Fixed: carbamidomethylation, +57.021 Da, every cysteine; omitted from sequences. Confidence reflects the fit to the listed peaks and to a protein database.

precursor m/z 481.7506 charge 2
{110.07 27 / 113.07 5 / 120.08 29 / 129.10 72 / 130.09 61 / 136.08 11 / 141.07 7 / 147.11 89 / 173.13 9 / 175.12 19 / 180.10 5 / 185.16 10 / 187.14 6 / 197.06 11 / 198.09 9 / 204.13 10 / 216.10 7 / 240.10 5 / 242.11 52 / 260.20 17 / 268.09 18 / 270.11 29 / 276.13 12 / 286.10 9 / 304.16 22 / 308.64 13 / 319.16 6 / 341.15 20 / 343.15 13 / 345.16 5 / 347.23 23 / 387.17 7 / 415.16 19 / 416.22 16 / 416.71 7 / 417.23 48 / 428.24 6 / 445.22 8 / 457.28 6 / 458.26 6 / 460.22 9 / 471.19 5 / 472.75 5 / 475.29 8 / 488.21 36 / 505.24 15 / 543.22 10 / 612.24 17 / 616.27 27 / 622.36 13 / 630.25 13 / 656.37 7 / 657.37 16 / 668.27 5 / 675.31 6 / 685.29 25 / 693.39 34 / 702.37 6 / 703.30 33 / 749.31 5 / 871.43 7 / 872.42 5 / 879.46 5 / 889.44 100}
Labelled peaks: 147.11 y1 +K | 260.20 y2 +L | 347.23 y3 +S | 475.29 y4 +Q | 622.36 y5 +F | 417.23 y7 2+ +NP | 341.15 b3 +ENP | 488.21 b4 +F | 616.27 b5 +Q | 703.30 b6 +S | 129.10 y1-H2O | 130.09 y1-NH3 | 457.28 y4-H2O | 458.26 y4-NH3 | 471.19 b4-NH3 | 685.29 b6-H2O | 216.10 a2 | 460.22 a4 | 675.31 a6 | 472.75 prec-H2O 2+ | 120.08 immonium F
Putative peptide: ENPFQSLK - strong; EPNFQSLK - very weak
These differ by one swap of neighbours.
Modified residues: none; Formula: C43H67N11O14; Calculated mass: 961.4869 Da; Share of listed intensity explained: 47%; Bond coverage: 6 of 7; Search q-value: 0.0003; Residues whose order the peaks leave open: N2-P3

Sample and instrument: Enzyme: trypsin. Acquisition: HCD on Orbitrap Exploris 480.